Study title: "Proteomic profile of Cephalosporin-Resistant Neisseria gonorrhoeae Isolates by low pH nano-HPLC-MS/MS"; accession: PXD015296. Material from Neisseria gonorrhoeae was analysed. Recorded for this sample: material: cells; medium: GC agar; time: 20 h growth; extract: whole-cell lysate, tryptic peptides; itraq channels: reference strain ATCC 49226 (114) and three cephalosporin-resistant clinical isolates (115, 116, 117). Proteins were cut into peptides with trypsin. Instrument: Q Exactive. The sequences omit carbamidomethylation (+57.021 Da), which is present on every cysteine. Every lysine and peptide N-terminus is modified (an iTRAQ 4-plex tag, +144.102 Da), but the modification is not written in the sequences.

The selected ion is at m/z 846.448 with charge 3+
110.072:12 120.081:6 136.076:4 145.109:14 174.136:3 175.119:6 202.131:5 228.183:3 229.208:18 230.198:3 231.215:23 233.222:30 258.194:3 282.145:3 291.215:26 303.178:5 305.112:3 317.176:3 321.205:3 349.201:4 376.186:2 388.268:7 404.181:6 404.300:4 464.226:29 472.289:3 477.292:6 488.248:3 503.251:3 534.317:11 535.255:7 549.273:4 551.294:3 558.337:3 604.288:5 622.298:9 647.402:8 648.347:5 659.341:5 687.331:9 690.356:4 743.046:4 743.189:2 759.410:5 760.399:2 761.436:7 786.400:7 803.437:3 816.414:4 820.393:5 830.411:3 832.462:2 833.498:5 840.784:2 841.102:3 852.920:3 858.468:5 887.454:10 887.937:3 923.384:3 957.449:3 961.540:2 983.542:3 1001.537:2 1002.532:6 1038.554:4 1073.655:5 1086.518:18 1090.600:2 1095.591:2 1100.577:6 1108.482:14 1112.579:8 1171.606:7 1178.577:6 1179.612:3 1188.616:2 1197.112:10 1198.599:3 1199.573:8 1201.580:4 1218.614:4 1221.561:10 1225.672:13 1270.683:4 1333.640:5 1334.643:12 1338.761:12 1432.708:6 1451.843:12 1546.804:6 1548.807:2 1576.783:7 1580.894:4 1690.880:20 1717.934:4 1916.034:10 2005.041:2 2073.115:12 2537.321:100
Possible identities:
#1 GFDASPTHELLIEQSVLGWK and a sodium ion in place of a proton (+21.982 Da), position not fixed by the fragments	high, 90%
Observed mass: 2536.322 Da
Fragment matches: 110.072 (Imm-H); 120.081 (Imm-F); 145.109 (whole tag); 174.136 (a1); 202.131 (b1); 291.215 (y1); 321.205 (a2); 349.201 (b2); 464.226 (b3); 477.292 (y2); 534.317 (y3); 535.255 (b4); 604.288 (b5-H2O); 622.298 (b5); 647.402 (y4); 820.393 (b7); 833.498 (y6); 840.784 (precursor-NH3^3); 852.920 (b14^2); 887.937 (b15-NH3^2); 957.449 (b8); 961.540 (y7); 1086.518 (b9); 1112.579 (y8); 1199.573 (b10); 1225.672 (y9); 1338.761 (y10); 1451.843 (y11); 1576.783 (b13); 1580.894 (y12); 1717.934 (y13); 1916.034 (y15); 2537.321 (precursor)